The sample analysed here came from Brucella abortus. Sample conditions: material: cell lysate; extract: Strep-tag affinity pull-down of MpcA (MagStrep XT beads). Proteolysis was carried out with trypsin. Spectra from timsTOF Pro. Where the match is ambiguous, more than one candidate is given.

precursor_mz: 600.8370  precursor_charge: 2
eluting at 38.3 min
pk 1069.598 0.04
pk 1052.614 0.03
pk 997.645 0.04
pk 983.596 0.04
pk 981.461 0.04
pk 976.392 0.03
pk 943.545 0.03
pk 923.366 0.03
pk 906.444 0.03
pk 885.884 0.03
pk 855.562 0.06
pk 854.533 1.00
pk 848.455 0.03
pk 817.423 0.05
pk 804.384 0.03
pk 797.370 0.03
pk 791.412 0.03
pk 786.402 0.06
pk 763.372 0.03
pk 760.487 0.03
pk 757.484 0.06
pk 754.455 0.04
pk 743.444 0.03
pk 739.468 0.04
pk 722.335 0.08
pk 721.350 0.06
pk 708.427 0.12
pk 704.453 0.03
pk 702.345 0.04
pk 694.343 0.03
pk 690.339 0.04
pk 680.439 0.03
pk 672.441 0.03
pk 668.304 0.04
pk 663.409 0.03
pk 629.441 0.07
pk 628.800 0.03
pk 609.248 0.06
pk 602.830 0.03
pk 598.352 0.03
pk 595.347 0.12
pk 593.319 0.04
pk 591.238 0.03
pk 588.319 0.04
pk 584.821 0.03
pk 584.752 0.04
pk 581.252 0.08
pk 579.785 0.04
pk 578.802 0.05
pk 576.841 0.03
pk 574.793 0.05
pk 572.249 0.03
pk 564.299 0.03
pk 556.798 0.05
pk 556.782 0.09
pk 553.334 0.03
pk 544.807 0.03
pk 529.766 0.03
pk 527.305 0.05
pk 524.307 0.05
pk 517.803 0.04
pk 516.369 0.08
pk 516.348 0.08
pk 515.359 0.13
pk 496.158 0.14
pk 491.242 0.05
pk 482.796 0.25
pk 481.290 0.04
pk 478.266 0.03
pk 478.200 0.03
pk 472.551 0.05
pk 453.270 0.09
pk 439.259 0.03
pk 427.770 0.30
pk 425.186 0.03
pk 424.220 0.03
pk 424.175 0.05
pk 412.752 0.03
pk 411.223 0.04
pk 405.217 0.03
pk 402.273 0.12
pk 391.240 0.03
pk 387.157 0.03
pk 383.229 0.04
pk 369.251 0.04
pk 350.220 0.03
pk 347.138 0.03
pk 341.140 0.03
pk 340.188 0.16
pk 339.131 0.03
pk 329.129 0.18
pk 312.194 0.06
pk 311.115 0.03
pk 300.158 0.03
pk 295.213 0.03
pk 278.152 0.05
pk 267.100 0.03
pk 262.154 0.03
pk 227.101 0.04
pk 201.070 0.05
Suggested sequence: MSQPEIIAALK
Reliability: 0.90
Mods: none
Molecular formula: C53H93N13O16S
Calculated monoisotopic mass: 1199.6584 Da
Mass error: +0.9 ppm
Bond coverage: 4 of 10
Source protein: D-isomer specific 2-hydroxyacid dehydrogenases family protein (BruAb1_2150, Q57A89)
Neutral mass: 1199.659 Da
Residues whose order the peaks leave open: M1-Q3, E5-I6, A8-K11
Interpreted peaks:
* 402.273 = y4
* 515.359 = y5
* 757.484 = y7
* 854.533 = y8
* 427.770 = y8++
* 347.138 = b3
* 739.468 = y7-H2O
* 482.796 = y9-H2O++
* 1052.614 = y10-NH3
* 201.070 = b2-H2O
* 329.129 = b3-H2O
* 668.304 = b6-H2O
* 340.188 = internal PEI
* 369.251 = internal IIAA
* 453.270 = internal PEII
* 524.307 = internal PEIIA
* 595.347 = internal PEIIAA